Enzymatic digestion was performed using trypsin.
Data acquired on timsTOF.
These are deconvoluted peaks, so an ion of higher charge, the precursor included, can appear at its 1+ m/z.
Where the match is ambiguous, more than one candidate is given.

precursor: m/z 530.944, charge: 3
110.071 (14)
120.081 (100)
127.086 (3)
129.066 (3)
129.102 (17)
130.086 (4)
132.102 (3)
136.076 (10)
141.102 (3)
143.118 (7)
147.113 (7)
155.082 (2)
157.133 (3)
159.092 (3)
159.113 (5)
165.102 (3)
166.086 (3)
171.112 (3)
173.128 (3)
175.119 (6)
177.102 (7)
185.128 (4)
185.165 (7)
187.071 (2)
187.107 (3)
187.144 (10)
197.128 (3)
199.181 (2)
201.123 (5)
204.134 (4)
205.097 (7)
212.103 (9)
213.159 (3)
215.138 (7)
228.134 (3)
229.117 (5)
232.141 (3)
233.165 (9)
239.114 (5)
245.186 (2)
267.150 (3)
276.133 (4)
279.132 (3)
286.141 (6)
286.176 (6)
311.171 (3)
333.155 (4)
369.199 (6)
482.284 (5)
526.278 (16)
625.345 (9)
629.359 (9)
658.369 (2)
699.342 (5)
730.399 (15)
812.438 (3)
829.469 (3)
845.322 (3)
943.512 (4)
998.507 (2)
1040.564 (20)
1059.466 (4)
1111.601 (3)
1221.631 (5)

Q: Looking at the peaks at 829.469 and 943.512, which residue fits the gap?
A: The residue mass of asparagine (N) is 114.043, which matches the gap of 114.043.

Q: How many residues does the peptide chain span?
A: 14 amino acid residues.

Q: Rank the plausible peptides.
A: FGFQAPNVTFLHGR 0.99

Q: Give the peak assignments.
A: 110.071 immonium H | 120.081 immonium F | 173.128 internal VT-CO | 175.119 y1 | 177.102 a2 | 201.123 internal VT | 205.097 b2 | 212.103 internal PN | 232.141 y2 | 276.133 internal FQ | 311.171 internal PNV | 333.155 internal GFQ | 369.199 y3 | 482.284 y4 | 730.399 y6 | 812.438 y7-NH3 | 829.469 y7 | 943.512 y8 | 1040.564 y9 | 1111.601 y10

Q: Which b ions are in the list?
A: b2.

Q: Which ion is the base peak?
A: At m/z 120.081 the ion is immonium F, which denotes the immonium ion of phenylalanine.

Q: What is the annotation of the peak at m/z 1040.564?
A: mz=1040.564; ion=y9; description=the last 9 residues (PNVTFLHGR), charge 1+